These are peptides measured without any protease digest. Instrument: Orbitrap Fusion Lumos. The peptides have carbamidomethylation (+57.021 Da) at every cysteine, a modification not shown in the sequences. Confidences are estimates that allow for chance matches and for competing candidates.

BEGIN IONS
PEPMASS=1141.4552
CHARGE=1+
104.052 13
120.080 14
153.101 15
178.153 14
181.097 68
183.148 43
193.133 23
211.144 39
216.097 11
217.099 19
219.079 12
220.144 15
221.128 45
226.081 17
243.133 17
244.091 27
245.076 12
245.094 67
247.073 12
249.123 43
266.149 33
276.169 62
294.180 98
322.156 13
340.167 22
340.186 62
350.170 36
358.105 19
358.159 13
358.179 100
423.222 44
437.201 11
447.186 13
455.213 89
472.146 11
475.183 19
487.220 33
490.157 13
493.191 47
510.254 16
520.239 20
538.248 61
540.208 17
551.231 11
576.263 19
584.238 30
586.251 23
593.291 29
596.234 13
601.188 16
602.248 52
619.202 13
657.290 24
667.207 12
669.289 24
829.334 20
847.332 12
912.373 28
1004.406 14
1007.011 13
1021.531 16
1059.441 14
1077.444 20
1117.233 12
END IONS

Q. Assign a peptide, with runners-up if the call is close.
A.
- M[Oxidation]PLEDMNEF (prob. 99%)

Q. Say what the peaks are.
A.
- 104.05: immonium M
- 120.08: immonium F
- 181.10: b2-CH4SO
- 217.10: a2
- 245.09: b2
- 294.18: b3-CH4SO
- 340.19: int PLE
- 358.16: int LED
- 358.18: b3
- 423.22: b4-CH4SO
- 455.21: int PLED
- 487.22: b4
- 490.16: int EDMN
- 538.25: b5-CH4SO
- 540.21: y4
- 584.24: b5-H2O
- 586.25: int PLEDM
- 602.25: b5
- 669.29: b6-CH4SO
- 847.33: b7
- 912.37: b8-CH4SO

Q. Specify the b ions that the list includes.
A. b2, b3, b4, b5 and b7.

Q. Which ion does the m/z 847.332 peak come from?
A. The identity of the m/z 847.332 peak is b7: the first 7 residues (MPLEDMN), charge 1+.

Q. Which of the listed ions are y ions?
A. y4.